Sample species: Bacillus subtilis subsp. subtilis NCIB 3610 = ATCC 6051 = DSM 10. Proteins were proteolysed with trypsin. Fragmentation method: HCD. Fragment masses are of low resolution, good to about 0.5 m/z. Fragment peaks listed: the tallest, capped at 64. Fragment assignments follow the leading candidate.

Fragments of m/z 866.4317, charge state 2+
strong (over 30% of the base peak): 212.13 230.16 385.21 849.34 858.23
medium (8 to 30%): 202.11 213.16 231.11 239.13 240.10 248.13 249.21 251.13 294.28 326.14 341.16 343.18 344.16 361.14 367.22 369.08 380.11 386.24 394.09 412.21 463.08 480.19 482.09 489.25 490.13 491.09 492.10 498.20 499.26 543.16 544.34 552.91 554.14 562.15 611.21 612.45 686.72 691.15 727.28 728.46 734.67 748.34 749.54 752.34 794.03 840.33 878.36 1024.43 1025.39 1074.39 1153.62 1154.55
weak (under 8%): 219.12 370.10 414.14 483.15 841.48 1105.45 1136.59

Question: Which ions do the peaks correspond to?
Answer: 202.11 = a_2; 212.13 = b_2-H2O; 230.16 = b_2; 248.13 = y_2; 343.18 = b_3-H2O; 361.14 = b_3; 367.22 = y_3-H2O; 385.21 = y_3; 386.24 = y_3 13C; 480.19 = a_4 or y_4-H2O; 490.13 = b_4-H2O; 491.09 = b_4-NH3; 498.20 = y_4; 499.26 = y_4 13C; 562.15 = b_5-NH3; 611.21 = y_5; 691.15 = b_6-NH3; 748.34 = y_6; 858.23 = p-NH3++; 1024.43 = y_8; 1136.59 = y_9-NH3; 1153.62 = y_9

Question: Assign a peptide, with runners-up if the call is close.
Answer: QTMFAEFEHLIHTK
Est. probability: 0.99
Next best: none close

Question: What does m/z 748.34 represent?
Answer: m/z 748.34, ion y_6, the last 6 residues (HLIHTK), charge 1+.

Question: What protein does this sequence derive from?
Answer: Oligopeptidase PepF (pepF, O31605), residues 526 to 539.

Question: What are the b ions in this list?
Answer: b2 and b3.